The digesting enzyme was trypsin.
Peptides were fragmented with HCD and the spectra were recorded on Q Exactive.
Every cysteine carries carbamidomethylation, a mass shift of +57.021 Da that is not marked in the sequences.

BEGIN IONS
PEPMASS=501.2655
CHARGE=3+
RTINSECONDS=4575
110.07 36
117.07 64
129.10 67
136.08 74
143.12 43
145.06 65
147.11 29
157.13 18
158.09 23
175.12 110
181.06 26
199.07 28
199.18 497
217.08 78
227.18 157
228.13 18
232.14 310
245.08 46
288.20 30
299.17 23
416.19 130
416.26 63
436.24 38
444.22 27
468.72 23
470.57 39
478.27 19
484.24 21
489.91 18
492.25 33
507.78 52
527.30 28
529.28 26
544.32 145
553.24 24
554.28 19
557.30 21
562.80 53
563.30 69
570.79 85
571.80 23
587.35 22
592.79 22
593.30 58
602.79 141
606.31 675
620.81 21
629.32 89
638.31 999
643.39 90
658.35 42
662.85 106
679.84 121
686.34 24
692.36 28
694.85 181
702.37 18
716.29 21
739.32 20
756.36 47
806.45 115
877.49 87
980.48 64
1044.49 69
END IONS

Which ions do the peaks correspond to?
y1-NH3 at 158.09, y1 at 175.12, TD-H2O internal at 199.07, a2 at 199.18, TD internal at 217.08, b2 at 227.18, y2 at 232.14, y8++ at 436.24, PLTDG internal at 484.24, y9-NH3++ at 492.25, y11-CH4SO++ at 570.79, y11++ at 602.79, y12-CH4SO++ at 606.31, y12++ at 638.31, y13-CH4SO++ at 662.85, y13-NH3++ at 686.34, y13++ at 694.85

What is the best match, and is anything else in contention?
* IIAGM[Oxidation]EGRPLTDGR 0.99
Probably mixed in: GSTDQHAYVQQLR (3+, m/z 501.58): b2 at 145.06, y2 at 288.20, y3 at 416.26, y4 at 544.32, y5 at 643.39, y6 at 806.45, y7 at 877.49